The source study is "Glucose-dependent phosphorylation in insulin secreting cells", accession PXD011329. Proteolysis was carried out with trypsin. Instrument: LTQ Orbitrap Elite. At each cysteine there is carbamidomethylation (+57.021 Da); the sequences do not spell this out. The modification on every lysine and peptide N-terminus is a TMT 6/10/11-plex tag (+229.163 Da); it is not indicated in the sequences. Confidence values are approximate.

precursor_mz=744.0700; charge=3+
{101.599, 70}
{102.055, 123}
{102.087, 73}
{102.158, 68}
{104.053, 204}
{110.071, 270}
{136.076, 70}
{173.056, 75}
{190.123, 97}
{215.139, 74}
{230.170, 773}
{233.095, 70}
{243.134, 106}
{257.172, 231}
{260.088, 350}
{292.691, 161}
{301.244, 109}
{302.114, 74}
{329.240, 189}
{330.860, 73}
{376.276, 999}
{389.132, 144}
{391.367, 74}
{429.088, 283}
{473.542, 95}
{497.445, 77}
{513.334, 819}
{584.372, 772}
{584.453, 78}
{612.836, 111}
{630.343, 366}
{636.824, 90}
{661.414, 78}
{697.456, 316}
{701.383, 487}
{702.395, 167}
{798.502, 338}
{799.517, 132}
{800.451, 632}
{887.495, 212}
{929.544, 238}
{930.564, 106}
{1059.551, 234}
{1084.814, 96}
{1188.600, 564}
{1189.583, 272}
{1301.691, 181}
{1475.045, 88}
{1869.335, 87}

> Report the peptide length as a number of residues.
Peptide length = 16 residues.

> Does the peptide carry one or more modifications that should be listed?
No, none to report.

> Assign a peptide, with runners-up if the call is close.
1) VWDAVSGDELMTLAHK | 99%

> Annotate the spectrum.
| m/z | ion |
|---|---|
| 376.28 | y1 |
| 513.33 | y2 |
| 230.17 | whole tag |
| 584.37 | y3 |
| 800.45 | b5 |
| 701.38 | b4 |
| 630.34 | b3 |
| 260.09 | internal SGD |
| 798.50 | y5 |
| 697.46 | y4 |
| 110.07 | imm. H |
| 929.54 | y6 |
| 257.17 | y2^2 |
| 104.05 | imm. M |
| 329.24 | b1 |
| 292.69 | y3^2 |
| 389.13 | internal SGDE |
| 102.06 | imm. E |
| 301.24 | a1 |
| 243.13 | internal EL |
| 173.06 | internal GD |
| 215.14 | internal TL |
| 302.11 | internal WD |
| 233.10 | internal MT |

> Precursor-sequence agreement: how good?
m/z calculated: 744.0696. Resulting error: +0.6 ppm.

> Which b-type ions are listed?
b1, b3, b4 and b5.